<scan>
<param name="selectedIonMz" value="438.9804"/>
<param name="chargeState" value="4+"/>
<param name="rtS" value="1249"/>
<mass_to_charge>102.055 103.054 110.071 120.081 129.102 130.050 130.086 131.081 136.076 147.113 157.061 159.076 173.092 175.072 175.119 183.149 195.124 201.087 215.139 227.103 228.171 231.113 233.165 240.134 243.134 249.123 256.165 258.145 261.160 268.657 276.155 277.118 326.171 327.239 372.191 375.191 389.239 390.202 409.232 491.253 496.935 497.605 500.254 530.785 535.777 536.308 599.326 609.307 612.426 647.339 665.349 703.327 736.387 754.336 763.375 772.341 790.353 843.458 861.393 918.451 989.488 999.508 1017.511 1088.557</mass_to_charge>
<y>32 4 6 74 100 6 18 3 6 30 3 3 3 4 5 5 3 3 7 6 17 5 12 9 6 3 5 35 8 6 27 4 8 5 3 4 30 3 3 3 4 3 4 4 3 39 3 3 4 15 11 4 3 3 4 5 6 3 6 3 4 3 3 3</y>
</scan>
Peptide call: VKVGKEDSSSAEFLEK
How sure: 0.99
Alternative assignments: -
PTMs: none | Formula: C76H125N19O28 | Precursor mass error: -0.9 ppm | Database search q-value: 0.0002 | Protein: Sorting nexin-1 (SNX1, Q13596) | Location: 222-237 | Taxon: Homo sapiens | Stretches of unproven order: V1-K2, G4-S8
Interpreted peaks:
imm. E: 102.055
imm. F: 120.081
y1-H2O: 129.102
y1-NH3: 130.086
int(SA-CO): 131.081
y1: 147.113
int(SS-H2O): 157.061
int(SA): 159.076
int(AE-CO): 173.092
int(SS): 175.072
y3++: 195.124
int(AE): 201.087
int(LE-CO): 215.139
b2: 228.171
int(FL-CO): 233.165
int(LE): 243.134
int(EF-CO): 249.123
y2-H2O: 258.145
int(FL): 261.160
y4++: 268.657
y2: 276.155
int(EF): 277.118
b3: 327.239
int(EFL-H2O): 372.191
y3: 389.239
int(EFL): 390.202
b10-H2O++: 500.254
b11-H2O++: 535.777
y4: 536.308
b12++: 609.307
y5-H2O: 647.339
y5: 665.349
y6: 736.387
y14++: 763.375
b8: 843.458
b10-H2O: 999.508
b11: 1088.557

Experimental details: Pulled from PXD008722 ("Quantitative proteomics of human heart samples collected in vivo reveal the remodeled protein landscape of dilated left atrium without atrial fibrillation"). The sample is from Homo sapiens. Recorded for this sample: material: right atrium biopsy; clinical group: mitral valve regurgitation; fraction: 7. Protein cleavage by trypsin. Precursors were fragmented using HCD; instrument: Q Exactive.